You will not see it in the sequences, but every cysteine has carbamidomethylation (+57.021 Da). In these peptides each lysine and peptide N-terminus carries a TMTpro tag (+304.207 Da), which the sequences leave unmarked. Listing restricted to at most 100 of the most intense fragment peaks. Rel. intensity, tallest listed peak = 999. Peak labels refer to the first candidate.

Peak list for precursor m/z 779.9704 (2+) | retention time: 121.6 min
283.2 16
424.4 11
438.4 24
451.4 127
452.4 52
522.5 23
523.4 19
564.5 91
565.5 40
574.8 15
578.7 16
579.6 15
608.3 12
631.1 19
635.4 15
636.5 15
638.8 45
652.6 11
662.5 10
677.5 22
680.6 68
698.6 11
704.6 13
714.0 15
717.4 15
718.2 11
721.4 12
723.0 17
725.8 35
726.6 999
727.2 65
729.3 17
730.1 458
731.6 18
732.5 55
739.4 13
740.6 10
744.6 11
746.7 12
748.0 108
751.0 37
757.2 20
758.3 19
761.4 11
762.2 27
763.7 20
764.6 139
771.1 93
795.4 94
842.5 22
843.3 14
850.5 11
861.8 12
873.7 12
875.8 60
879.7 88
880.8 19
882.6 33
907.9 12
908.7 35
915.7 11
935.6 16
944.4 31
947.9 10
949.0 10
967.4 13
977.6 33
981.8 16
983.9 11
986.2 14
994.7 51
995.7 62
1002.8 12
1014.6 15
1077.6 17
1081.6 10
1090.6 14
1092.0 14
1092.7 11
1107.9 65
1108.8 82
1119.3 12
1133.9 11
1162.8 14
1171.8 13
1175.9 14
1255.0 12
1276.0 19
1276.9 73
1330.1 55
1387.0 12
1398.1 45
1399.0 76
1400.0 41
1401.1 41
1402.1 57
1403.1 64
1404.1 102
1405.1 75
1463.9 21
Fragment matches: 451.4 [y1 +K]; 564.5 [y2 +L]; 677.5 [y3 +I]; 764.6 [y4 +S]; 879.7 [y5 +D]; 994.7 [y6 +D]; 1107.9 [y7 +L]; 452.4 [b1 +F]; 565.5 [b2 +L]; 680.6 [b3 +D]; 795.4 [b4 +D]; 882.6 [b5 +S]; 995.7 [b6 +I]; 1108.8 [b7 +L]; 771.1 [prec-H2O++]; 880.8 [y5 isotope]
Best match: FLDDSILK
Estimated probability: 0.99
Molecular formula: C60[13C]14H121N11[15N]4O20; Calculated monoisotopic mass: 1557.9263 Da; Explained intensity: 24%; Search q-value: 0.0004; Measured neutral mass: 1557.926 Da; Residues the ladder does not order: none

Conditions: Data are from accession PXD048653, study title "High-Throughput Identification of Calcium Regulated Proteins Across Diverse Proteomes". Organism of origin: Homo sapiens. Sample conditions: strain: HEK293T; material: cell lysate, soluble fraction after heating; treatment: thermal gradient 42-62 °C (PISA). Proteolysis was carried out with trypsin. Fragmentation: CID; instrument: Orbitrap Eclipse. Low-resolution MS/MS; allow 0.5 m/z on fragment masses.